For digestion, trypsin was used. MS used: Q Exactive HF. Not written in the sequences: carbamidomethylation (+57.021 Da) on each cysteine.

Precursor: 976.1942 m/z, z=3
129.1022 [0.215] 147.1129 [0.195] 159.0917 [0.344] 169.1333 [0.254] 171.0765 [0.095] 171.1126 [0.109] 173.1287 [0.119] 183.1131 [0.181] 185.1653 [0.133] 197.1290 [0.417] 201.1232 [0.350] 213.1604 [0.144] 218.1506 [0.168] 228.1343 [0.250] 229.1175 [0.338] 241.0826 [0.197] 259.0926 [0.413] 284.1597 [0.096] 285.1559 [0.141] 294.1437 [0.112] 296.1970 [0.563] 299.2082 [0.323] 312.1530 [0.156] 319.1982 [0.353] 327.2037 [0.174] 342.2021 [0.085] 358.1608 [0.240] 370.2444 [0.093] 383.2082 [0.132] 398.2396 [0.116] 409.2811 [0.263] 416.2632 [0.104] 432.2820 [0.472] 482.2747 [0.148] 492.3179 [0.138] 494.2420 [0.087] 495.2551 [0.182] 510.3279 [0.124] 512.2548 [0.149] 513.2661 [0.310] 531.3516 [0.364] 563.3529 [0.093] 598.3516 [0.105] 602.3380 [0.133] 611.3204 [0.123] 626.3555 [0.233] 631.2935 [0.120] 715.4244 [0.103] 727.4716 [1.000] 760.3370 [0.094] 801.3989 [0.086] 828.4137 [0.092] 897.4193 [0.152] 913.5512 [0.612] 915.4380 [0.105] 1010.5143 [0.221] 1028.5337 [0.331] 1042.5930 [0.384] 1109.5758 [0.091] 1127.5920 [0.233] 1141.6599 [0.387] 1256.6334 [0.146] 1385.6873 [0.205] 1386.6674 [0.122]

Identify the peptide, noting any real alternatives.
LGGVADLSDSLVEEVTSLVEWPVVLTAK
Estimated confidence: secure, 99%

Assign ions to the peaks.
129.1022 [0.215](y1-H2O) 147.1129 [0.195](y1) 159.0917 [0.344](immonium W) 169.1333 [0.254](internal PV-CO) 171.0765 [0.095](n/a) 171.1126 [0.109](b2) 173.1287 [0.119](n/a) 183.1131 [0.181](n/a) 185.1653 [0.133](internal LV-CO) 197.1290 [0.417](internal PV) 201.1232 [0.350](y2-NH3) 213.1604 [0.144](internal LV) 218.1506 [0.168](y2) 228.1343 [0.250](b3) 229.1175 [0.338](internal DL) 241.0826 [0.197](internal EE-H2O) 259.0926 [0.413](internal EE) 284.1597 [0.096](n/a) 285.1559 [0.141](internal GGVA) 294.1437 [0.112](n/a) 296.1970 [0.563](internal PVV) 299.2082 [0.323](a4) 312.1530 [0.156](n/a) 319.1982 [0.353](y3) 327.2037 [0.174](b4) 342.2021 [0.085](internal LVE) 358.1608 [0.240](internal VEE) 370.2444 [0.093](a5) 383.2082 [0.132](internal WPV) 398.2396 [0.116](b5) 409.2811 [0.263](internal PVVL) 416.2632 [0.104](n/a) 432.2820 [0.472](y4) 482.2747 [0.148](internal WPVV) 492.3179 [0.138](n/a) 494.2420 [0.087](n/a) 495.2551 [0.182](b6-H2O) 510.3279 [0.124](internal PVVLT) 512.2548 [0.149](internal VEWP) 513.2661 [0.310](b6) 531.3516 [0.364](y5) 563.3529 [0.093](n/a) 598.3516 [0.105](n/a) 602.3380 [0.133](n/a) 611.3204 [0.123](n/a) 626.3555 [0.233](b7) 631.2935 [0.120](n/a) 715.4244 [0.103](n/a) 727.4716 [1.000](y7) 760.3370 [0.094](n/a) 801.3989 [0.086](n/a) 828.4137 [0.092](b9) 897.4193 [0.152](b10-H2O) 913.5512 [0.612](y8) 915.4380 [0.105](b10) 1010.5143 [0.221](b11-H2O) 1028.5337 [0.331](b11) 1042.5930 [0.384](y9) 1109.5758 [0.091](b12-H2O) 1127.5920 [0.233](b12) 1141.6599 [0.387](y10) 1256.6334 [0.146](b13) 1385.6873 [0.205](b14) 1386.6674 [0.122](n/a)

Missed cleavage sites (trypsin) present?
The peptide contains none.

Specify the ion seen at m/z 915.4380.
m/z 915.4380: b10, the first 10 residues (LGGVADLSDS), charge 1+.